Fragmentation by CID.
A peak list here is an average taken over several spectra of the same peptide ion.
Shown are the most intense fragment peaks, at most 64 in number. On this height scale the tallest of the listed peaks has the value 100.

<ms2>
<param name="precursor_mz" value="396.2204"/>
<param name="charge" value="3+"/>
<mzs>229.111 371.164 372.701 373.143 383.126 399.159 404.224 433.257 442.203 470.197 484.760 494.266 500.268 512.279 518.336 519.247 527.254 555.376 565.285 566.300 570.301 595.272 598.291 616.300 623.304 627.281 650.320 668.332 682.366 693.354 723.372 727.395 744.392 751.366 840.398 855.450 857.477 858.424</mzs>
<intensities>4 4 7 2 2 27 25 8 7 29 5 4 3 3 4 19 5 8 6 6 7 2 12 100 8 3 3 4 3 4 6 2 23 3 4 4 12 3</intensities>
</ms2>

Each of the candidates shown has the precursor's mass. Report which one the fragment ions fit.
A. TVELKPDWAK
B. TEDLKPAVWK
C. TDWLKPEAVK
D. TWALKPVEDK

A = TVELKPDWAK.

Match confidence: high
Peak assignments:
ion	m/z
int(VE)	229.111
y6^2	372.701
int(DWA)	373.143
int(PDW)	399.159
y3	404.224
int(PDWA)	470.197
y8-H2O^2	484.760
y4	519.247
int(KPDW)	527.254
y5-H2O	598.291
y5	616.300
y6	744.392
y7	857.477